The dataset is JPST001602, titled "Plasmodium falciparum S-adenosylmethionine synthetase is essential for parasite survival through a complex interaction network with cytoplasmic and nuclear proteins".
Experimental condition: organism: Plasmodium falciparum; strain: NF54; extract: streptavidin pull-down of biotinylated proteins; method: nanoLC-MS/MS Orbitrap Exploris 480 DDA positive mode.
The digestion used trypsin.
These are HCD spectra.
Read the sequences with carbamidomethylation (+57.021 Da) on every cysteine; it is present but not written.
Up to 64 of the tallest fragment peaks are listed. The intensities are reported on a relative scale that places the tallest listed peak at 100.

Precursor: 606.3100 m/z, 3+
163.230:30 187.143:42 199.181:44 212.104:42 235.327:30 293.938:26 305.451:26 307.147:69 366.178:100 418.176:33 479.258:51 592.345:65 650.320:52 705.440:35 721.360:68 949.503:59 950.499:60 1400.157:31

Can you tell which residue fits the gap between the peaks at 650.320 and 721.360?
Spacing 71.040 -> alanine (A), residue mass 71.037.

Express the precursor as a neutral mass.
1815.908 Da, calculated as (m/z − 1.00728) × 3.

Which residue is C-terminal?
K (lysine).

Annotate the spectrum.
y2+ 307.147, y5+ 650.320, y6+ 721.360, b3+ 366.178, b4+ 479.258, b5+ 592.345, b6+ 705.440, b8+ 949.503, y3-H2O+ 418.176, b8+ iso1 950.499

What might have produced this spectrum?
* DLHIILDEFATLECK 99%

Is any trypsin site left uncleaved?
None present.

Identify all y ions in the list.
y2, y5 and y6.